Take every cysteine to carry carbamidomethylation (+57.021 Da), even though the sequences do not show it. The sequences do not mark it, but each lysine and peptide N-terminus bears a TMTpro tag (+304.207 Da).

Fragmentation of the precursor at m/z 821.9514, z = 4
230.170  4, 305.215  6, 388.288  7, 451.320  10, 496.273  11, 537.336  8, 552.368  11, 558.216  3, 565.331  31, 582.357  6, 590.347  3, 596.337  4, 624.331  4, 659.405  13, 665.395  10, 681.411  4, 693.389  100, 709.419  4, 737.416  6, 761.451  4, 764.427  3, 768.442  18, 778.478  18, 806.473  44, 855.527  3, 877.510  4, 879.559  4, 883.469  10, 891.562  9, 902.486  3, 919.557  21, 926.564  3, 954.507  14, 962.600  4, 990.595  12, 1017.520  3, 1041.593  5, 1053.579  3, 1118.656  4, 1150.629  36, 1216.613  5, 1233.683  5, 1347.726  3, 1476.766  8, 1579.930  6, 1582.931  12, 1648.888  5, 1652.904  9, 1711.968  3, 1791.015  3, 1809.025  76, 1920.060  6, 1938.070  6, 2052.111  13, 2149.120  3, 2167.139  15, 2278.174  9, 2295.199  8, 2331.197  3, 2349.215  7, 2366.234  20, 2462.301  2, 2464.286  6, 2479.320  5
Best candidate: PYQLIAQDNEPEKPVADSETK [0.99]
PTMs: only the fixed ones
Calculated mass: 3283.7758 Da
Explained intensity: 84%
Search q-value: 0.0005
Organism: Rattus norvegicus
Residues whose order the peaks leave open: P1-Y2
Fragment matches:
b3 693.389
y11 1809.025
b4 806.473
y8 1150.629
b2 565.331
b5 919.557
y16 2366.234
y4 768.442
a4 778.478
y14 2167.139
y6 954.507
PEK internal 659.405
y13 2052.111
b6 990.595
y9 1582.931
y2 552.368
y5 883.469
a3 665.395
y1 451.320
a5 891.562
y15-NH3 2278.174
y15 2295.199
b10 1476.766
a2 537.336
y16-NH3 2349.215
y12 1938.070
whole tag 305.215
y12-H2O 1920.060
y17 2479.320
b8 1233.683
a6 962.600
y3 681.411
b7 1118.656
y14-H2O 2149.120
PEKPV internal 855.527
y11-H2O 1791.015
b9 1347.726
y7 1053.579
PEKPVA internal 926.564
y10 1711.968
y17-NH3 2462.301

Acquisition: The specimen is from Rattus norvegicus. Conditions of this sample: material: hippocampus; time: aged (70 weeks old at start); tmt mix: ethanol gavage and water gavage rats; fraction: 3. The proteins were cleaved with trypsin. Instrument = Q Exactive HF.